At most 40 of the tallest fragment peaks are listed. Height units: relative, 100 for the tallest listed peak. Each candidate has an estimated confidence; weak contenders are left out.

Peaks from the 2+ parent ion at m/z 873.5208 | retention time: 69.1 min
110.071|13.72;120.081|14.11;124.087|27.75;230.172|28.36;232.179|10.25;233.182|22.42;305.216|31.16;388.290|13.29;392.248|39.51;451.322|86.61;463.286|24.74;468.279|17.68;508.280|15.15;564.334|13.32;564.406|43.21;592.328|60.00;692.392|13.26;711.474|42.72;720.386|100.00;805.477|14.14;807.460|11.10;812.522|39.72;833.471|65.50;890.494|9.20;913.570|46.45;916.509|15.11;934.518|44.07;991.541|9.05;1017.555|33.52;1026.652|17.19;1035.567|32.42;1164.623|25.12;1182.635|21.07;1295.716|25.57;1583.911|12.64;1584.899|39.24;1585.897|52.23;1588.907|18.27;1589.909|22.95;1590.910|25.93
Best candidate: [TMTpro]-SAEQLTTFLK[TMTpro]
Estimated confidence: near certain, 99%
Mods: a TMTpro tag on the N-terminus and a TMTpro tag on K10
Precursor error: +2.9 ppm
Explained intensity: 71%
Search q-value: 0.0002
Protein match: Protein furry homolog-like (FRYL, O94915)
Location: 1780-1789
Stretches of unproven order: none
Peak assignments: 120.081 is imm(F), 305.216 is cleaved tag, 392.248 is b1, 451.322 is y1, 463.286 is b2, 564.334 is a3, 564.406 is y2, 592.328 is b3, 692.392 is a4, 711.474 is y3, 720.386 is b4, 805.477 is a5, 812.522 is y4, 833.471 is b5, 913.570 is y5, 916.509 is b6-H2O, 934.518 is b6, 1017.555 is b7-H2O, 1026.652 is y6, 1035.567 is b7, 1164.623 is b8-H2O, 1182.635 is b8, 1295.716 is b9

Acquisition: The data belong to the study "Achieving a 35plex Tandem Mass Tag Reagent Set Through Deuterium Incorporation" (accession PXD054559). Sample origin: Homo sapiens. The proteins had been digested by trypsin. Fragmented by HCD.